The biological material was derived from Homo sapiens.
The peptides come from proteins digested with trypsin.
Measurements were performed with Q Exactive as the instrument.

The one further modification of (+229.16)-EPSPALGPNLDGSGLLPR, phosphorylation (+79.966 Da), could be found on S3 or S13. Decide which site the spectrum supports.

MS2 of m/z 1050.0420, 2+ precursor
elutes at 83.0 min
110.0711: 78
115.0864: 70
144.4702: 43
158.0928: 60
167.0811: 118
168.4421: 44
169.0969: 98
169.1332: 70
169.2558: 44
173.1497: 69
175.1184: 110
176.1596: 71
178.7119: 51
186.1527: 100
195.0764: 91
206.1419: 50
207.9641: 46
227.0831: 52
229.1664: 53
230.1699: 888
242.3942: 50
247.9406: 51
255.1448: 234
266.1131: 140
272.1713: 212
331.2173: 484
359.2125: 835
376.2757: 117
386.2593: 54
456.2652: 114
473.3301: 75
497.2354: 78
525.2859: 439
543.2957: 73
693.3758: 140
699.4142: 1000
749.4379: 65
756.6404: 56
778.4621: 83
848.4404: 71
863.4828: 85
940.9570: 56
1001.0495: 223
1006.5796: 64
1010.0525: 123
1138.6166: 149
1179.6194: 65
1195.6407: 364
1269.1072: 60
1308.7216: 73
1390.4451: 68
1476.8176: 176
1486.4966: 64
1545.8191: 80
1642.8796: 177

The ion evidence from y7 at 699.4142, y12 at 1195.6407 and y15 at 1476.8176 matches a modified S3 and not a modification on S13. The peptide is (+229.16)-EPS(+79.97)PALGPNLDGSGLLPR, with the modification on S3.

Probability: 99%
Interpreted peaks: 699.4142 y7, 230.1699 tag ion, 359.2125 b1, 331.2173 a1, 525.2859 b3-H3PO4, 1195.6407 y12, 255.1448 y2-NH3, 1001.0495 precursor-H3PO4^2, 272.1713 y2, 1642.8796 y17-H3PO4, 1476.8176 y15, 1138.6166 y11, 693.3758 b5-H3PO4, 456.2652 b2, 175.1184 y1, 169.0969 int. PA, 863.4828 b7-H3PO4, 497.2354 int. PNLDG, 1308.7216 y13, 158.0928 y1-NH3